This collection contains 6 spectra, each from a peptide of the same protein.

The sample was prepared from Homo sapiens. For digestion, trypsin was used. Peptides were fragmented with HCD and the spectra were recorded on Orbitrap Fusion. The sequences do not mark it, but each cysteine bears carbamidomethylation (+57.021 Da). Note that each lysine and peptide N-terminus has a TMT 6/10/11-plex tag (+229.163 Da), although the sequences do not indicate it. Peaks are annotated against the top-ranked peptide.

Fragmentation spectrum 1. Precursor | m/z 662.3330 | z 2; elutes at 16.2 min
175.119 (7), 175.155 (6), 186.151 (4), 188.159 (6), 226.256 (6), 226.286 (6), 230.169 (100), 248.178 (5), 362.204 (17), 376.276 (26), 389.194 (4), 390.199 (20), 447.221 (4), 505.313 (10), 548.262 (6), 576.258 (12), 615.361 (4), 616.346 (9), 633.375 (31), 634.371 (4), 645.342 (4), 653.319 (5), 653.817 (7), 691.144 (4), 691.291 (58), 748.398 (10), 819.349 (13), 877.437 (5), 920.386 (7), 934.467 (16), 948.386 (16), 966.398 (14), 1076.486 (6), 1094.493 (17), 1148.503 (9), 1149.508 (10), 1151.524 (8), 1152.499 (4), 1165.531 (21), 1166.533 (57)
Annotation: 376.276 (y1 +K); 505.313 (y2 +E); 633.375 (y3 +Q); 748.398 (y4 +D); 877.437 (y5 +E); 934.467 (y6 +G); 390.199 (b1 +C); 447.221 (b2 +G); 576.258 (b3 +E); 691.291 (b4 +D); 819.349 (b5 +Q); 948.386 (b6 +E); 615.361 (y3-18); 616.346 (y3-17); 362.204 (a1); 548.262 (a3); 653.319 (parent-18^2); 653.817 (parent-17^2); 230.169 (whole tag)
Best match: CGEDQEK
Confidence in the match: secure

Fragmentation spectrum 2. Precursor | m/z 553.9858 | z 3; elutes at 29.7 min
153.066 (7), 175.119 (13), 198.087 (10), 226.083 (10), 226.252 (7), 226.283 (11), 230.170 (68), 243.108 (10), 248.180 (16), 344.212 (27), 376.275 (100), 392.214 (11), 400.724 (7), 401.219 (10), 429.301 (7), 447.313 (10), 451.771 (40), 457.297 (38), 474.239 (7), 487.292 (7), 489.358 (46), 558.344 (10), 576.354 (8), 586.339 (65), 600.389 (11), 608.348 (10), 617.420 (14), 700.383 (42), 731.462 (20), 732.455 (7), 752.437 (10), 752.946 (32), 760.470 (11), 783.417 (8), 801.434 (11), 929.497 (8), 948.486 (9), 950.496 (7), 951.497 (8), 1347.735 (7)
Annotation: 376.275 (y1 +K); 489.358 (y2 +I); 617.420 (y3 +Q); 731.462 (y4 +N); 344.212 (b1 +N); 457.297 (b2 +L); 586.339 (b3 +E); 700.383 (b4 +N); 801.434 (b5 +T); 929.497 (b6 +Q); 600.389 (y3-17); 783.417 (b5-18); 429.301 (a2); 558.344 (a3); 243.108 (int QN); 230.170 (whole tag)
Best match: NLENTQNQIK
Confidence in the match: secure

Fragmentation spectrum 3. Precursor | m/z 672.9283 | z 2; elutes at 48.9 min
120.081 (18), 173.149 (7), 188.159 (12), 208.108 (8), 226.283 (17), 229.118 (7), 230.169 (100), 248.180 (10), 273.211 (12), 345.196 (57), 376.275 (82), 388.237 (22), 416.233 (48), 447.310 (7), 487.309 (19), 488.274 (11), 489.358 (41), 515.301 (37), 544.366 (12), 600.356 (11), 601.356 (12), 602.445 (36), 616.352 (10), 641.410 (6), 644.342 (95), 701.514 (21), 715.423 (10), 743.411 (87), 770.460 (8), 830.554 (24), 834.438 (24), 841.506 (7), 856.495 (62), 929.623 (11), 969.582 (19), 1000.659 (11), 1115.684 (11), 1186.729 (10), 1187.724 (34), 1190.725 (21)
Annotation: 376.275 (y1 +K); 489.358 (y2 +I); 602.445 (y3 +L); 701.514 (y4 +V); 830.554 (y5 +E); 929.623 (y6 +V); 1000.659 (y7 +A); 345.196 (b1 +D); 416.233 (b2 +A); 515.301 (b3 +V); 644.342 (b4 +E); 743.411 (b5 +V); 856.495 (b6 +L); 969.582 (b7 +I); 388.237 (a2); 487.309 (a3); 616.352 (a4); 229.118 (int VE); 230.169 (whole tag)
Best match: DAVEVLIK
Confidence in the match: secure

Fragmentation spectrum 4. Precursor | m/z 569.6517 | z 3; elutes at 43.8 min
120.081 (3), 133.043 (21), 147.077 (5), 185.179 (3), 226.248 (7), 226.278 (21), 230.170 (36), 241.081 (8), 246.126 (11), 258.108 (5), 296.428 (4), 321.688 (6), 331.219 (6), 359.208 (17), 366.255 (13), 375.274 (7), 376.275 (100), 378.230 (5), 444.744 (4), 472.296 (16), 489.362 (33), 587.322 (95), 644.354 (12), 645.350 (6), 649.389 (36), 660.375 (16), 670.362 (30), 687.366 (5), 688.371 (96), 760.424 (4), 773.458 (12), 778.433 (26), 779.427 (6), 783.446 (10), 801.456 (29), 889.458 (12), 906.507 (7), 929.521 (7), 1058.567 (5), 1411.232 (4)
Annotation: 376.275 (y1 +K); 489.362 (y2 +I); 649.389 (y3 +C); 778.433 (y4 +E); 359.208 (b1 +E); 472.296 (b2 +L); 587.322 (b3 +D); 688.371 (b4 +T); 801.456 (b5 +I); 929.521 (b6 +Q); 1058.567 (b7 +E); 760.424 (y4-18); 889.458 (y5-17); 444.744 (y5-18^2); 670.362 (b4-18); 783.446 (b5-18); 331.219 (a1); 660.375 (a4); 773.458 (a5); 258.108 (int QE); 133.043 (imm C(cam)); 230.170 (whole tag)
Best match: ELDTIQECIK
Confidence in the match: secure

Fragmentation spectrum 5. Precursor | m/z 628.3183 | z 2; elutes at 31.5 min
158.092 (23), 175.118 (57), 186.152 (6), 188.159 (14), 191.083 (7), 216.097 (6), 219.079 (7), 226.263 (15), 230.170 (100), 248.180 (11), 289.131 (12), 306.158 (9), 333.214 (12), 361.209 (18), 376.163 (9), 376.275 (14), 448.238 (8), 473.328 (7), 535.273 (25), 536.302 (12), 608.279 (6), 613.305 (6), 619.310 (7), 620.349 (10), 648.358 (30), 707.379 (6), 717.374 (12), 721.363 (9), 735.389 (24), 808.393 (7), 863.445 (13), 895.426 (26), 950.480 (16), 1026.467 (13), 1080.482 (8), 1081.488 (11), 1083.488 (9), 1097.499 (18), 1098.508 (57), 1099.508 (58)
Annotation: 175.118 (y1 +R); 306.158 (y2 +M); 608.279 (y5 +SQS); 721.363 (y6 +L); 808.393 (y7 +S); 895.426 (y8 +S); 361.209 (b1 +M); 448.238 (b2 +S); 535.273 (b3 +S); 648.358 (b4 +L); 735.389 (b5 +S); 863.445 (b6 +Q); 950.480 (b7 +S); 158.092 (y1-17); 289.131 (y2-17); 376.163 (y3-17); 717.374 (b5-18); 333.214 (a1); 619.310 (parent-18^2); 191.083 (int SM-28); 216.097 (int SQ); 219.079 (int SM); 230.170 (whole tag)
Best match: MSSLSQSMR
Confidence in the match: secure

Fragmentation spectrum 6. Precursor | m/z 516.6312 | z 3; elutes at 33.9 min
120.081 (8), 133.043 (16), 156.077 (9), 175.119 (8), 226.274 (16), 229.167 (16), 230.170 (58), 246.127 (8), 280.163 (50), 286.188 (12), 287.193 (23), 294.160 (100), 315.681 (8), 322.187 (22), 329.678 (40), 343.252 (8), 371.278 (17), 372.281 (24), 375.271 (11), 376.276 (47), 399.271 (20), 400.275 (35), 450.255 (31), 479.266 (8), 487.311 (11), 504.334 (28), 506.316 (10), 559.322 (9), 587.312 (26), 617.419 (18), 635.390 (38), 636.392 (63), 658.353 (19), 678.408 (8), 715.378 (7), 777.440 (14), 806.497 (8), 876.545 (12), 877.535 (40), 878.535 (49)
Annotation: 376.276 (y1 +K); 504.334 (y2 +Q); 617.419 (y3 +L); 450.255 (b2 +YG); 587.312 (b3 +H); 294.160 (b3^2); 658.353 (b4 +A); 329.678 (b4^2); 487.311 (y2-17); 559.322 (a3); 322.187 (int HAL); 133.043 (imm C(cam)); 230.170 (whole tag)
Best match: YGHALCLQK
Confidence in the match: secure

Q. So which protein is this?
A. Uveal autoantigen with coiled-coil domains and ankyrin repeats (UACA, Q9BZF9).

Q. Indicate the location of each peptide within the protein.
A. YGHALCLQK (111-119), DAVEVLIK (214-221), CGEDQEK (834-840), NLENTQNQIK (910-919), MSSLSQSMR (932-940), ELDTIQECIK (973-982).

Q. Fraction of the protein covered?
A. The peptides include 53 of the 1416 residues of the protein (4%).